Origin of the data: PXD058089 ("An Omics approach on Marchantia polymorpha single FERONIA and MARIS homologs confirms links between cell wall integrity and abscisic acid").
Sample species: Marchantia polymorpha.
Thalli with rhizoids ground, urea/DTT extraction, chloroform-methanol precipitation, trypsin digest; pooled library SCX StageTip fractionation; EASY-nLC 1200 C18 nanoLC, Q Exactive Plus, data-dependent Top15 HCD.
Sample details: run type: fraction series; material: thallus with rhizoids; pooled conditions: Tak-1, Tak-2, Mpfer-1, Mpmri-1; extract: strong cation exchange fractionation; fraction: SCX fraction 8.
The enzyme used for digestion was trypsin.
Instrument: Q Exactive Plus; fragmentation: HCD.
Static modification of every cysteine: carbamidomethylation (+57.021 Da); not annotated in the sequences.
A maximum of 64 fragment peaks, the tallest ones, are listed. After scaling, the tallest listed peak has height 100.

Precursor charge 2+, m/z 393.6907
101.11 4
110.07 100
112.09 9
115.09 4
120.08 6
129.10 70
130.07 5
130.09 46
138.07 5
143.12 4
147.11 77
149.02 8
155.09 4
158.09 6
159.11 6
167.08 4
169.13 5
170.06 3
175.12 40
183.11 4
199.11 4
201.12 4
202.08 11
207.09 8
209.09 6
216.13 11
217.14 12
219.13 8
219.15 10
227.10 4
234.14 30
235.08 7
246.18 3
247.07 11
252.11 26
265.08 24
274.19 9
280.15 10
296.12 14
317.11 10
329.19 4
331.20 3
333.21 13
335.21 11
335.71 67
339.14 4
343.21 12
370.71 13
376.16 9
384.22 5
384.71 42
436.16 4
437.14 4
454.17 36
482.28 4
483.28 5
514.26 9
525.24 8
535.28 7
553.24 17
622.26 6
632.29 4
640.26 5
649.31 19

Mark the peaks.
immonium H 110.07
y1 147.11
y1-H2O 129.10
y1-NH3 130.09
b4 454.17
y2 234.14
b2 252.11
y6 649.31
b5 553.24
y3 333.21
internal NS 202.08
y2-H2O 216.13
internal NSD 317.11
a5 525.24
y5 535.28
b2-NH3 235.08
b6-H2O 622.26
b6 640.26
b4-H2O 436.16
immonium K 101.11
b3 339.14
b4-NH3 437.14
y6-NH3 632.29

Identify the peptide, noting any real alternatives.
HNSDVSK [high]

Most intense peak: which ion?
m/z 110.07 corresponds to immonium H, i.e. the immonium ion of histidine.

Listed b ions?
b2, b3, b4, b5 and b6.